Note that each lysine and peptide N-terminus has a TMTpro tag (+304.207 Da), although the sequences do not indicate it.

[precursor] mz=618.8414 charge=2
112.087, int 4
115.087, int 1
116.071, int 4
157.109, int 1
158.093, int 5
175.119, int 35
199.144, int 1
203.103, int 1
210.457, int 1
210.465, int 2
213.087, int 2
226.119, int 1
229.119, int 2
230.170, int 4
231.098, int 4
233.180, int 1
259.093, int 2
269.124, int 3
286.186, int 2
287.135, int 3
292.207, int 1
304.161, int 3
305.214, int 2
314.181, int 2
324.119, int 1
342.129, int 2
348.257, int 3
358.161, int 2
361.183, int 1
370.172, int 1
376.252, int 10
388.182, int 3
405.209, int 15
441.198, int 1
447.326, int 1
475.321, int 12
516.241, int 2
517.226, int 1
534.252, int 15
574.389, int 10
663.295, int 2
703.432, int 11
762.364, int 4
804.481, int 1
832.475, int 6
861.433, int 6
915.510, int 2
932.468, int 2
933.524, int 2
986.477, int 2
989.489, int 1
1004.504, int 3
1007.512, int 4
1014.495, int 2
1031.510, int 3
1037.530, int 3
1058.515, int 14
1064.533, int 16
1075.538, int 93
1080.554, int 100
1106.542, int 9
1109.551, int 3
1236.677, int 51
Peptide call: AVVEQ(+0.98)TER
P(correct): 99%
Modifications: deamidation on Q5
Molecular formula: C46[13C]7H90N12[15N]2O19
Mass error: +0.0 ppm
Bond coverage: 7 of 7
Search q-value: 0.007
Neutral mass: 1235.668 Da
Fragment annotation:
- imm. R-NH3, 112.087
- y1-H2O, 157.109
- y1-NH3, 158.093
- y1, 175.119
- y2-NH3, 287.135
- y2, 304.161
- intact tag, 305.214
- a1, 348.257
- VEQ(+0.98) internal, 358.161
- b1, 376.252
- y3-NH3, 388.182
- y3, 405.209
- a2, 447.326
- b2, 475.321
- y4-H2O, 516.241
- y4-NH3, 517.226
- y4, 534.252
- b3, 574.389
- y5, 663.295
- b4, 703.432
- y6, 762.364
- a5, 804.481
- b5, 832.475
- y7, 861.433
- b6-H2O, 915.510
- b6, 933.524
- p, 1236.677

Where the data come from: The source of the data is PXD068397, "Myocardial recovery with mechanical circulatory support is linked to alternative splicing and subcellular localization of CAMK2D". Source species: Homo sapiens. The protease used was trypsin. Instrument = Q Exactive HF-X. The software merged each recognised isotope cluster into one peak at charge 1.